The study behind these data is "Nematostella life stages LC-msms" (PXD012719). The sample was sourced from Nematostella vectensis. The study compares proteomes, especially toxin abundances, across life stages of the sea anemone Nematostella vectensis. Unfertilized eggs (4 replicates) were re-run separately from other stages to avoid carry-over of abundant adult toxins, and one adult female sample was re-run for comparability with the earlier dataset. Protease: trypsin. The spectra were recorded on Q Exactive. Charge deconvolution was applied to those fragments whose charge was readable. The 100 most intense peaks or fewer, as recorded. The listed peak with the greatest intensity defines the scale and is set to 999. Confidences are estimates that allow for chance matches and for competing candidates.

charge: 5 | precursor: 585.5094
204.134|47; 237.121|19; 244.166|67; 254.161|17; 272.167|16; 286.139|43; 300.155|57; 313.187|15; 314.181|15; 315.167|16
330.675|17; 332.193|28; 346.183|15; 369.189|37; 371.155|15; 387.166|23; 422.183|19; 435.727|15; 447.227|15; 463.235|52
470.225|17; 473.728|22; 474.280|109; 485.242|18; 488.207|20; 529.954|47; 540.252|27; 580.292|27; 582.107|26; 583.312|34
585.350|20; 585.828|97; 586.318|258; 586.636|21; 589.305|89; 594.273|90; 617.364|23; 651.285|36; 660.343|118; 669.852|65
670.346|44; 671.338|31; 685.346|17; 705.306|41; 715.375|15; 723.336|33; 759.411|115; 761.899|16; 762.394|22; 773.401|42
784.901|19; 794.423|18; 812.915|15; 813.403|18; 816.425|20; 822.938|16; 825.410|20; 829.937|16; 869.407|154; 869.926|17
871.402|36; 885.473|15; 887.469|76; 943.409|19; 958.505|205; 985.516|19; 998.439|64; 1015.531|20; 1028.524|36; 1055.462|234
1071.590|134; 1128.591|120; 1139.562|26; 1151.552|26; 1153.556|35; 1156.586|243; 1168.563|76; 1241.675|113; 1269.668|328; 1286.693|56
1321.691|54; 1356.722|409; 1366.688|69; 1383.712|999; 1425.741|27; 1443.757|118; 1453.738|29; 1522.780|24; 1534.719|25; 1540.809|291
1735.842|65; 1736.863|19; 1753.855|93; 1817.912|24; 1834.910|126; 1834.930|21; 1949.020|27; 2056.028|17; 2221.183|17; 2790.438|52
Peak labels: y4 (474.280); y5 +D (589.305); y6 +A (660.343); y6++ (330.675); y7 +V (759.411); y8 +Q (887.469); y9 +A (958.505); y10 +I (1071.590); y13 +GEV (1356.722); y14 +S (1443.757); y15 +P (1540.809); b2 +RP (254.161); b3 +D (369.189); b5 +GN (540.252); b8++ +YSR (473.728); b10 +PI (1156.586); b11 +L (1269.668); b12 +N (1383.712); b15++ +PSG (812.915); b16 +E (1753.855); y8-NH3++ (435.727); y14-H2O (1425.741); y15-H2O++ (761.899); y15-NH3++ (762.394); b7-NH3++ (387.166); b10-NH3 (1139.562); b12-NH3 (1366.688); b16-H2O (1735.842); b17-H2O (1834.910); a10 (1128.591); a11 (1241.675); p-NH3^5 (582.107); int GEV (286.139); int IAQ (313.187); int PSGE (371.155); int PSGEV (470.225); int PSGEVI (583.312)
Proposed peptides:
  RPDGNYSRPILNPSGEVIAQVADGNRK - 0.99
Modifications: none
Theoretical neutral mass: 2922.5060 Da
Matched intensity: 62%
Bond coverage: 18 of 26
Organism: Nematostella vectensis